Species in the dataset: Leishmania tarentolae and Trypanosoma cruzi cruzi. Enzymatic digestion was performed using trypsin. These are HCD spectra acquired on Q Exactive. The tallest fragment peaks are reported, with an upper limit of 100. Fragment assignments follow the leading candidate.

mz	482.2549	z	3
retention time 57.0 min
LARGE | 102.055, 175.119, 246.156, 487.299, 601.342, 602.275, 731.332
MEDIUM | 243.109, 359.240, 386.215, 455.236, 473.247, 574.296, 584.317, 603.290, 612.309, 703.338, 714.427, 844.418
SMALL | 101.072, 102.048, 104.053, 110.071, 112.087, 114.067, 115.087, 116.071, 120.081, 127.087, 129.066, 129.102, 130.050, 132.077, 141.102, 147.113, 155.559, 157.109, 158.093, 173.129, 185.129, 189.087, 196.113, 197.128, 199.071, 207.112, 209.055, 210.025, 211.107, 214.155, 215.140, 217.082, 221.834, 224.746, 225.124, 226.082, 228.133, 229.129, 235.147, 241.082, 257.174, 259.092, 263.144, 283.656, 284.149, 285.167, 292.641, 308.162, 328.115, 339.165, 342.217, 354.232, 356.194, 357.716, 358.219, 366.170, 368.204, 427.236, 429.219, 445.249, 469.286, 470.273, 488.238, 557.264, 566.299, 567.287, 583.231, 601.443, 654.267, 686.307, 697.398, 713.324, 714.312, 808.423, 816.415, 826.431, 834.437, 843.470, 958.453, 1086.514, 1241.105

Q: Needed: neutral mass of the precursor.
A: The calculation (m/z − 1.00728) × 3 returns 1443.743 Da.

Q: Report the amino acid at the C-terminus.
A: Arginine, symbol R.

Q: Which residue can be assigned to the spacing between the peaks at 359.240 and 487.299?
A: Observed 128.059, residue mass 128.059, matched to glutamine (Q).

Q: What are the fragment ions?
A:
101.072,imm(Q)
102.055,imm(E)
112.087,imm(R-17)
129.066,internal GA
157.109,y_1-18
158.093,y_1-17
175.119,y_1
185.129,internal LA
189.087,internal TS
199.071,internal SE-18
217.082,internal SE
228.133,internal IN
229.129,y_2-17
241.082,internal EE-18
243.109,internal NQ
246.156,y_2
257.174,a_3
259.092,internal EE
285.167,b_3
292.641,b_6-18^2
342.217,y_3-17
356.194,internal INQ
357.716,y_6^2
358.219,a_4
359.240,y_3
366.170,b_7^2
368.204,b_4-18
386.215,b_4
445.249,a_5
455.236,b_5-18
469.286,y_4-18
470.273,y_4-17
473.247,b_5
487.299,y_4
584.317,y_5-17
601.342,y_5
697.398,y_6-17
703.338,a_7
713.324,b_7-18
714.312,b_7-17
714.427,y_6
731.332,b_7
843.470,y_7
844.418,b_8
958.453,b_9
1086.514,b_10

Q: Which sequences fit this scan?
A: RGATSEEINQLAR (99%)

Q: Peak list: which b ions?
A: b3, b4, b5, b7, b8, b9 and b10.

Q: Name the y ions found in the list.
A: y1, y2, y3, y4, y5, y6 and y7.